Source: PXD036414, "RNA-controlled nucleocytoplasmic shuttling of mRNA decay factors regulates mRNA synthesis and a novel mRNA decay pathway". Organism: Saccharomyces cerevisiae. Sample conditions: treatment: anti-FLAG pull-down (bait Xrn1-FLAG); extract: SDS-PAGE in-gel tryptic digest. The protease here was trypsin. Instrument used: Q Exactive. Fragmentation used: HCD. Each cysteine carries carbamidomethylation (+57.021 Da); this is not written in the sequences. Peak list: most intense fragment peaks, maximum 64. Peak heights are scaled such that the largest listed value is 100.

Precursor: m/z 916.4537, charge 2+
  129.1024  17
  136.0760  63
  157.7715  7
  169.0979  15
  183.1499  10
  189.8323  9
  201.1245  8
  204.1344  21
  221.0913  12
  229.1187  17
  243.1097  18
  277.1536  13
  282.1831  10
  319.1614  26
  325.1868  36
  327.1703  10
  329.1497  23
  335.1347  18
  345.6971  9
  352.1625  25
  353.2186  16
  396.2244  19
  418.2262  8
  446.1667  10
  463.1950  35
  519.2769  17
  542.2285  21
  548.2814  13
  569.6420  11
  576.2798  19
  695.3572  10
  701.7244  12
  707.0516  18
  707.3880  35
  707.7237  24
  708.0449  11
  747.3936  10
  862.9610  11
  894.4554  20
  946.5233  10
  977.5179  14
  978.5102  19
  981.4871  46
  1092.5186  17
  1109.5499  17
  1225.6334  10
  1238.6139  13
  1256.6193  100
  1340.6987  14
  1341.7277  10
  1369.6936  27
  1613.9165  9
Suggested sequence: YGNQIFQSFLDTVDGK
Posterior probability: 90%
Runners-up: none in contention
Modifications: none; Error: +7.6 ppm; Matched intensity: 56%; Bonds covered: 12 of 15; Protein: Origin recognition complex subunit 3 (ORC3, P54790); Residues: 276-291; Taxon: Saccharomyces cerevisiae; Observed mass: 1830.893 Da
Peak labels:
  129.1024  17 = y1-H2O
  136.0760  63 = Y immonium
  157.7715  7 = unknown
  169.0979  15 = unknown
  183.1499  10 = unknown
  189.8323  9 = unknown
  201.1245  8 = internal TV
  204.1344  21 = y2
  221.0913  12 = b2
  229.1187  17 = internal LD
  243.1097  18 = internal NQ
  277.1536  13 = unknown
  282.1831  10 = unknown
  319.1614  26 = y3
  325.1868  36 = unknown
  327.1703  10 = unknown
  329.1497  23 = unknown
  335.1347  18 = b3
  345.6971  9 = unknown
  352.1625  25 = unknown
  353.2186  16 = unknown
  396.2244  19 = unknown
  418.2262  8 = y4
  446.1667  10 = b4-NH3
  463.1950  35 = b4
  519.2769  17 = y5
  542.2285  21 = unknown
  548.2814  13 = a5
  569.6420  11 = unknown
  576.2798  19 = b5
  695.3572  10 = unknown
  701.7244  12 = unknown
  707.0516  18 = unknown
  707.3880  35 = unknown
  707.7237  24 = unknown
  708.0449  11 = unknown
  747.3936  10 = y7
  862.9610  11 = unknown
  894.4554  20 = y8
  946.5233  10 = unknown
  977.5179  14 = unknown
  978.5102  19 = unknown
  981.4871  46 = y9
  1092.5186  17 = y10-NH3
  1109.5499  17 = y10
  1225.6334  10 = unknown
  1238.6139  13 = y11-H2O
  1256.6193  100 = y11
  1340.6987  14 = unknown
  1341.7277  10 = unknown
  1369.6936  27 = y12
  1613.9165  9 = unknown